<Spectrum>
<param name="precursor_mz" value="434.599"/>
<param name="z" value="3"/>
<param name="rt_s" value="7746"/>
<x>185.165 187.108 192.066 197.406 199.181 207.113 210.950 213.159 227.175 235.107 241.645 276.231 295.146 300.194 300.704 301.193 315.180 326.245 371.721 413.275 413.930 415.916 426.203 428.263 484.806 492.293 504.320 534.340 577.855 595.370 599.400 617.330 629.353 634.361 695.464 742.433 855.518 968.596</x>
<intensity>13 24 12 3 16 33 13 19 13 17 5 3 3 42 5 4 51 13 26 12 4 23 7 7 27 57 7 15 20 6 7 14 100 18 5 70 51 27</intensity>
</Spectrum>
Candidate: FSVLLLHGIRF (0.99)
Elemental formula: C64H100N16O13
Calculated monoisotopic mass: 1300.7656 Da
Share of listed intensity explained: 83%
Bond coverage: 7 of 10
Taxon: Homo sapiens
Residues the ladder does not order: G8-F11
Labelled peaks: y4 = 492.293 | y5 = 629.353 | y5++ = 315.180 | y6 = 742.433 | y6++ = 371.721 | y7 = 855.518 | y7++ = 428.263 | y8 = 968.596 | y8++ = 484.806 | y9++ = 534.340 | y10++ = 577.855 | b2 = 235.107 | a2 = 207.113 | VL-CO internal = 185.165 | SV internal = 187.108 | LL-CO internal = 199.181 | VL internal = 213.159 | LL internal = 227.175 | SVL internal = 300.194 | VLL internal = 326.245 | SVLL internal = 413.275

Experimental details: The sample is from Homo sapiens. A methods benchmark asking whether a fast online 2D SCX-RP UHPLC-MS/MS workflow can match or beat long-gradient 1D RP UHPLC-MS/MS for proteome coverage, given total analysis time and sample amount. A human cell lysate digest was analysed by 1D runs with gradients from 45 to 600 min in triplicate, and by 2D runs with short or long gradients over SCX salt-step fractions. Sample conditions: run type: fraction series; material: cell lysate tryptic digest; method: 2D SCX-RP UHPLC-MS/MS, long gradients; fraction: SCX 500 mM salt step. Method used for fragmentation: HCD.